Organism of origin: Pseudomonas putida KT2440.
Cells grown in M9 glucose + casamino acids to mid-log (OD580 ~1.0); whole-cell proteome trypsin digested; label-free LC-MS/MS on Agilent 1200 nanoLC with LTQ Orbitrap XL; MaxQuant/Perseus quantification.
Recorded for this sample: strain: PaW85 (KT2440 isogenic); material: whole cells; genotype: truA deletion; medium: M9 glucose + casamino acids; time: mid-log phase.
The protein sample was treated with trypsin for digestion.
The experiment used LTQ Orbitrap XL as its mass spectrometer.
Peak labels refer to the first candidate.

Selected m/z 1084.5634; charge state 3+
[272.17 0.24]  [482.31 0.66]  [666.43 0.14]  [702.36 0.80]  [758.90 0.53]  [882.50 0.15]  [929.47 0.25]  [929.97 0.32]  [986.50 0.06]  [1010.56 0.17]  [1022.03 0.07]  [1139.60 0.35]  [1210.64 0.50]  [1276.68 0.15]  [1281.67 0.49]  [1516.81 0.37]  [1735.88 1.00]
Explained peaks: y2 at 272.17 | y4 at 482.31 | y6 at 666.43 | b13^2 at 702.36 | b14^2 at 758.90 | y8 at 882.50 | b17^2 at 929.47 | b17^2 isotope at 929.97 | y9 at 1010.56 | y10 at 1139.60 | y11 at 1210.64 | y24^2 at 1276.68 | y12 at 1281.67 | b14 at 1516.81 | y16 at 1735.88
Top candidate: LAEEEKPGAVHLELPEDIAAEQTDALPIPR, 90%
Chemical formula: C143H231N37O49; Calculated mass: 3250.6721 Da; Error: -1.2 ppm; Intensity explained: 98%; Bond coverage: 12 of 29; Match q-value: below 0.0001; Protein: Acetolactate synthase (PP_1157, Q877U6); Protein's organism: Pseudomonas putida; Measured neutral mass: 3250.668 Da